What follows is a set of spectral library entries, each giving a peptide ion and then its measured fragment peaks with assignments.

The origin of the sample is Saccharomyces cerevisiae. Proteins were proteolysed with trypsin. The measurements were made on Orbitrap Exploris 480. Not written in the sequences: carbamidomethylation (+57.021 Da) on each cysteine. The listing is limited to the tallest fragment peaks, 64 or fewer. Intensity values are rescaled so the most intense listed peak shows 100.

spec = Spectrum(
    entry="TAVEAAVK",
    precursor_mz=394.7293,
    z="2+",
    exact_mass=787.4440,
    peak_list=[(101.071, 15), (129.066, 4), (129.102, 17, "y1-H2O"), (130.087, 12, "y1-NH3"), (143.118, 13), (145.097, 100, "a2"), (147.113, 21, "y1"), (158.093, 5), (173.092, 49, "b2"), (201.123, 5, "internal VE-CO"), (229.119, 11, "internal VE"), (246.180, 18, "y2"), (257.217, 3), (272.125, 11, "internal EAA"), (300.155, 17, "internal AVE"), (317.218, 10, "y3"), (343.200, 5), (371.193, 26, "internal AVEA"), (376.872, 4), (377.686, 3), (388.257, 23, "y4"), (398.404, 3), (442.227, 6), (499.286, 5, "y5-H2O"), (517.297, 34, "y5"), (616.366, 73, "y6"), (687.403, 24, "y7")]
)
Estimated confidence: near certain

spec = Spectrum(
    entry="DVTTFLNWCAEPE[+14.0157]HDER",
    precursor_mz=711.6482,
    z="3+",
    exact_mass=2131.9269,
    peak_list=[(105.070, 9), (107.049, 7), (107.086, 8), (117.070, 7), (119.086, 9), (120.081, 24, "imm F"), (121.101, 7), (123.080, 9), (125.060, 8), (127.076, 5), (130.086, 7), (131.086, 15), (133.101, 8), (135.081, 8), (136.076, 8), (141.091, 6), (145.102, 5), (147.117, 5), (149.097, 8), (151.076, 7), (157.100, 7), (159.092, 10, "imm W"), (159.117, 6), (167.107, 5), (175.118, 6, "y1"), (177.091, 8), (185.092, 17, "internal TT-H2O"), (187.108, 100, "a2"), (193.122, 7), (201.127, 6), (203.103, 6, "internal TT"), (215.103, 27, "b2"), (219.138, 6), (221.128, 8, "internal TF-CO"), (228.135, 5, "internal LN"), (233.165, 7), (249.123, 5, "internal TF"), (273.135, 7), (298.139, 9, "b3-H2O"), (304.161, 26, "y2"), (332.159, 14, "internal TTF-H2O"), (350.171, 7, "internal TTF"), (361.115, 5, "internal CAE"), (375.202, 9, "internal FLN"), (377.165, 5), (381.177, 7), (398.683, 8, "y6^2"), (419.189, 10, "y3"), (556.249, 7, "y4"), (578.739, 5, "y9^2"), (671.776, 13, "y10^2"), (699.304, 9, "y5"), (728.800, 16, "y11^2"), (785.338, 11, "y12^2"), (796.357, 77, "y6"), (858.484, 5), (858.885, 9, "y13^2"), (897.473, 8), (898.481, 12), (925.392, 26, "y7"), (996.440, 40, "y8"), (1156.467, 50, "y9"), (1342.550, 23, "y10"), (1456.598, 13, "y11")]
)
Estimated confidence: very likely